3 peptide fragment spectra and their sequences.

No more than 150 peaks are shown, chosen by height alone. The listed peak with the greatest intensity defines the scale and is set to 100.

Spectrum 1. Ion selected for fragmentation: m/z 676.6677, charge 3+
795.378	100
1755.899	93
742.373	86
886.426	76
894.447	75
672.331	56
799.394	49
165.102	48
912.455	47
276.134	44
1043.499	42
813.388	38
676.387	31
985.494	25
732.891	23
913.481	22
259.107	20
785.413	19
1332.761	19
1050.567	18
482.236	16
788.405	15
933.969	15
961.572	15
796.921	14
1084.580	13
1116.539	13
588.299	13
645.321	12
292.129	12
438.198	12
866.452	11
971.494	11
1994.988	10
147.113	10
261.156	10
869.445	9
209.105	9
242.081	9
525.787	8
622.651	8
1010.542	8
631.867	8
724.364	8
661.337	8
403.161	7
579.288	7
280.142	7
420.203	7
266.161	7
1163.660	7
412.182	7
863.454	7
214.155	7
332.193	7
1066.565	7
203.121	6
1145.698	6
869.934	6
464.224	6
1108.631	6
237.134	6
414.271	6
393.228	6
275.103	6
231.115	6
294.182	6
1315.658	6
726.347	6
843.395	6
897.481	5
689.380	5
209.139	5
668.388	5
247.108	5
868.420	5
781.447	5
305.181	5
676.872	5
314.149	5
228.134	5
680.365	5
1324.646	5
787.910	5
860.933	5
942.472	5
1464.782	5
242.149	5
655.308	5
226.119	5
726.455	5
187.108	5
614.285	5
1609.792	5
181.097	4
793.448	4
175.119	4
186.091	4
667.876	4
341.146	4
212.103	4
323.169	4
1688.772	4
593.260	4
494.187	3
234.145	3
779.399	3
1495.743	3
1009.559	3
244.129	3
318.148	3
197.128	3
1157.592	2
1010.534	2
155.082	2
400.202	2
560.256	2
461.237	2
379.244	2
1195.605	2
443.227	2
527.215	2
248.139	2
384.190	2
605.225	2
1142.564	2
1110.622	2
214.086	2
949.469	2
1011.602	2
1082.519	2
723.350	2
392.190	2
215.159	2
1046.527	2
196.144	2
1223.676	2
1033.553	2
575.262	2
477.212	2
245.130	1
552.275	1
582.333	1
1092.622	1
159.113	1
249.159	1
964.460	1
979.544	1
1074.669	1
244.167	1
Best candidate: HVTGSPFSVMVSGPGPADASK
Conf.: almost certain
Next best: none
Share of listed intensity explained: 44%; Backbone bonds with an ion: 14 of 20; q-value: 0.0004
Peak assignments:
y1 147.11
GP internal 155.08
SV-28 internal 159.11
SV internal 187.11
VM-28 internal 203.12
a2 209.14
GPG internal 212.10
GPA internal 226.12
VM internal 231.12
y2 234.15
b2 237.13
VSG internal 244.13
PF internal 245.13
y3 305.18
SVM internal 318.15
PGPA internal 323.17
GPAD internal 341.15
y9^2+ 400.20
PGPAD internal 438.20
b5-18 464.22
b5 482.24
b6 579.29
y6 588.30
y7 645.32
PFSVMV internal 661.34
y8-18 724.36
y8 742.37
b8-18 795.38
y9 799.39
b8 813.39
y10-18 868.42
y10 886.43
b9-18 894.45
b9 912.46
y11 985.49
b10 1043.50
y12 1116.54
b11 1142.56

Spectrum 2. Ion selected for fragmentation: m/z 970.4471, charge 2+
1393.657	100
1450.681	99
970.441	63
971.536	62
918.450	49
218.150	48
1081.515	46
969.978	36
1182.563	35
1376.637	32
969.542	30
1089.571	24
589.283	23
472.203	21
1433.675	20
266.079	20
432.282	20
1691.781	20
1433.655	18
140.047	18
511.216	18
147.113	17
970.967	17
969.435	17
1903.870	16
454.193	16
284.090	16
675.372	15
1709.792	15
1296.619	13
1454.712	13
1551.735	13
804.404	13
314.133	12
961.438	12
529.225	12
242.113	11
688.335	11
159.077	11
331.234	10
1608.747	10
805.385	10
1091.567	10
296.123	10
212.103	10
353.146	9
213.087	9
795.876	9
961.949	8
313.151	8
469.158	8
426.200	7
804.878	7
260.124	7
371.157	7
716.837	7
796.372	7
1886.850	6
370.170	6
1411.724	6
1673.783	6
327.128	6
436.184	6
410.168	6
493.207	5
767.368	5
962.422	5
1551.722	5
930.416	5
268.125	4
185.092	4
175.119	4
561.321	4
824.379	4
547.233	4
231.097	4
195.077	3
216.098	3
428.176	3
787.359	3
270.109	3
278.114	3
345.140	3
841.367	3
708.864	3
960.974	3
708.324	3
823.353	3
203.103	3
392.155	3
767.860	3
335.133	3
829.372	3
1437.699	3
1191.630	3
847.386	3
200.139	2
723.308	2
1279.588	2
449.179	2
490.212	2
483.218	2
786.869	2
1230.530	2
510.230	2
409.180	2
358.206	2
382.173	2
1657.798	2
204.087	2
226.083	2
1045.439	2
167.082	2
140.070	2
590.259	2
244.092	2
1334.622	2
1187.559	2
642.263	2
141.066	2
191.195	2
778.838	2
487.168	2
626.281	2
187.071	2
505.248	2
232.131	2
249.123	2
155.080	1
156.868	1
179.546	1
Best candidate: ETTGTGPNTYNENETIAK
Conf.: almost certain
Next best: none
Share of listed intensity explained: 61%; Backbone bonds with an ion: 16 of 17; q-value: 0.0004
Peak assignments:
TG-18 internal 141.07
y1 147.11
GP internal 155.08
TG internal 159.08
y2-18 200.14
a2 203.10
PN internal 212.10
b2-18 213.09
NT internal 216.10
y2 218.15
NE-18 internal 226.08
b2 231.10
TTG-18 internal 242.11
NE internal 244.09
TTG internal 260.12
YN internal 278.11
PNT internal 313.15
b3-18 314.13
NET-18 internal 327.13
y3 331.23
NET internal 345.14
TGPN internal 370.17
b4-18 371.16
y4 432.28
b5-18 472.20
b5 490.21
NTYN internal 493.21
b6-18 529.23
b6 547.23
y5 561.32
PNTYN internal 590.26
b7-18 626.28
y6 675.37
y12-18^2+ 688.34
y13-18^2+ 716.84
y14-18^2+ 767.37
y14-17^2+ 767.86
y15-18^2+ 795.88
y15-18^2+ isotope 796.37
y7 804.40
y15^2+ 804.88
y15^2+ isotope 805.39
b9-18 841.37
y8 918.45
parent-18^2+ 961.44
parent^2+ 970.44
y9 1081.52
y10 1182.56
y11-17 1279.59
y11 1296.62
y12-17 1376.64
y12 1393.66
y13-17 1433.66
y13 1450.68
y14 1551.72
y15 1608.75
y16-18 1691.78
y16 1709.79

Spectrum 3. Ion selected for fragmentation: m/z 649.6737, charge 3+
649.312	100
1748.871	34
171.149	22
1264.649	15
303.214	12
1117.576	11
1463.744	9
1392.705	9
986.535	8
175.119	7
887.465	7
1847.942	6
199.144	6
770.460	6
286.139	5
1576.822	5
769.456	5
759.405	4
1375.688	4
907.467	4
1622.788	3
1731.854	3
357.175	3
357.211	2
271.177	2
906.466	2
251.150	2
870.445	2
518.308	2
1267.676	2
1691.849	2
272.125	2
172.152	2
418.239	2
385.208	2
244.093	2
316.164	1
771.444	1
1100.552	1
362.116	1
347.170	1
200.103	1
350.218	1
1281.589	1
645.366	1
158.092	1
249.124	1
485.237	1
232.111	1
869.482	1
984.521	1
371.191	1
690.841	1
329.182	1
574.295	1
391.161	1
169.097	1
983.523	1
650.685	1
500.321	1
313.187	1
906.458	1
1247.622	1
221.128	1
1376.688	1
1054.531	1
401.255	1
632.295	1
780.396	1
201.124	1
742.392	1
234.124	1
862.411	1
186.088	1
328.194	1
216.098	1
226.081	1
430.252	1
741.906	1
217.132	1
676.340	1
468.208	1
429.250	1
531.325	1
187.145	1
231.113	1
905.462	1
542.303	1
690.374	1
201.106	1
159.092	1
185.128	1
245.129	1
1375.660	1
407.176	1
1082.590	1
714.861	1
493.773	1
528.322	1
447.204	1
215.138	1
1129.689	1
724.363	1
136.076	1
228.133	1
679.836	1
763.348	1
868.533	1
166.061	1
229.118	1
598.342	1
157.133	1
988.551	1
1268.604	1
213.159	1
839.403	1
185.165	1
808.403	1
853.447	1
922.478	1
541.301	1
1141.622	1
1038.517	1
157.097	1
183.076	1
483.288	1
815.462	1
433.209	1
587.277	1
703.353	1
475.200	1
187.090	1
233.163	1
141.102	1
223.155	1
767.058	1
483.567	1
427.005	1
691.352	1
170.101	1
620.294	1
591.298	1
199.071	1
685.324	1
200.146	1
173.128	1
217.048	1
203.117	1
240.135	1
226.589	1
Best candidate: VVGDLAQFMVQNNLDKR
Conf.: almost certain
Next best: none
Share of listed intensity explained: 53%; Backbone bonds with an ion: 16 of 16; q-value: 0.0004
Peak assignments:
VG internal 157.10
LA-28 internal 157.13
y1-17 158.09
a2 171.15
a2 isotope 172.15
y1 175.12
LA internal 185.13
b2 199.14
AQ internal 200.10
b2 isotope 200.15
AQ internal isotope 201.11
DL-28 internal 201.12
VQ internal 228.13
DL internal 229.12
VGD internal 272.13
GDL internal 286.14
y2 303.21
LAQ internal 313.19
AQF internal 347.17
GDLA internal 357.18
LDK internal 357.21
b4 371.19
VGDL internal 385.21
QFM internal 407.18
y3 418.24
y8^2+ 493.77
y4 531.33
y5 645.37
y6-17 742.39
y6 759.41
y13-17^2+ 780.40
y7-17 870.45
y7 887.47
y8 986.54
y9-17 1100.55
y9 1117.58
y10-17 1247.62
y10 1264.65
y11-17 1375.69
y11-17 isotope 1376.69
y11 1392.71
y12 1463.74
y13 1576.82
y14 1691.85
y15-17 1731.85
y15 1748.87
y16 1847.94

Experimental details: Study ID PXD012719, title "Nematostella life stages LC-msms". Source organism: Nematostella vectensis. Proteins were subjected to digestion with trypsin. Instrument | Q Exactive. Note that fragments of known charge are reported as if singly charged.